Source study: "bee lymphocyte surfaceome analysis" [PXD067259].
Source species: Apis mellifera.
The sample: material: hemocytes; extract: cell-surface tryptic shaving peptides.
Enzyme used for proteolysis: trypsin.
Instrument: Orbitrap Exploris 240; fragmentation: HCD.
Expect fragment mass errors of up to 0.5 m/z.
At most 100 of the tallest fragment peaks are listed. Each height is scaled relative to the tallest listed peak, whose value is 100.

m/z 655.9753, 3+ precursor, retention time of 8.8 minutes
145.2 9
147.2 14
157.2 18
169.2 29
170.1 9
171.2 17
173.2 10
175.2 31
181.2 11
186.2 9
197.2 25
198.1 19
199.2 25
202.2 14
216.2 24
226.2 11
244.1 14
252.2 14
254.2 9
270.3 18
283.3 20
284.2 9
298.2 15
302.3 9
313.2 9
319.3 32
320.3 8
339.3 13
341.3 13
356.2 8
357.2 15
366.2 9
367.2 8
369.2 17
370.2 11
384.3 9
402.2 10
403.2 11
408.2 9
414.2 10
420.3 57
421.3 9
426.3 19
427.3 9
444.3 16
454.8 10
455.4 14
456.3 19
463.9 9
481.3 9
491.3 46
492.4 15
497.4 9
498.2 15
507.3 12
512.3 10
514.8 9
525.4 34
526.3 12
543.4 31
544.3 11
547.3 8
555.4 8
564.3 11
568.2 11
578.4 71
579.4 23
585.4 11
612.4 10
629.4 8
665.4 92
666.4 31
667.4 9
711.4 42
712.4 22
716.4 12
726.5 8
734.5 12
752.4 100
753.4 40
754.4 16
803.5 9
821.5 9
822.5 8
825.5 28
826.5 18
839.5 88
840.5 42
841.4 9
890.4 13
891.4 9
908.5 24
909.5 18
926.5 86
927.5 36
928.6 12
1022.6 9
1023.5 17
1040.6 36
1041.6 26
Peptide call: VPTASSPANTNSSSSSATGSR (near certain, 99%)
Modifications: none
Molecular formula: C76H128N26O35
Mass error: +0.3 ppm
Explained intensity: 59%
Bonds covered: 15 of 20
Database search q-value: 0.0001
Protein: Protein alan shepard (LOC409893, A0A7M7IF57)
Residues: 181-201
Protein's organism: Apis mellifera
Observed mass: 1964.904 Da
What each peak is: 752.4: y8 | 665.4: y7 | 839.5: y9 | 926.5: y10 or b10 | 578.4: y6 | 420.3: y4 | 491.3: y5 | 840.5: y9 M+1 | 711.4: b8 | 753.4: y8 M+1 | 1040.6: b11 or y11 | 525.4: b6-H2O | 319.3: y3 | 666.4: y7 M+1 | 543.4: b6 | 175.2: y1 | 169.2: a2 | 825.5: b9 | 197.2: b2 | 579.4: y6 M+1 | 456.3: b5 | 157.2: y1-H2O | 270.3: a3 | 826.5: b9 M+1 | 369.2: b4 | 492.4: y5 M+1 | 298.2: b3 | 734.5: y8-H2O | 526.3: b6-H2O M+1 | 544.3: b6 M+1 | 564.3: b12(2+) | 402.2: y4-H2O | 421.3: y4 M+1 | 463.9: y10(2+) or b10(2+) | 821.5: y9-H2O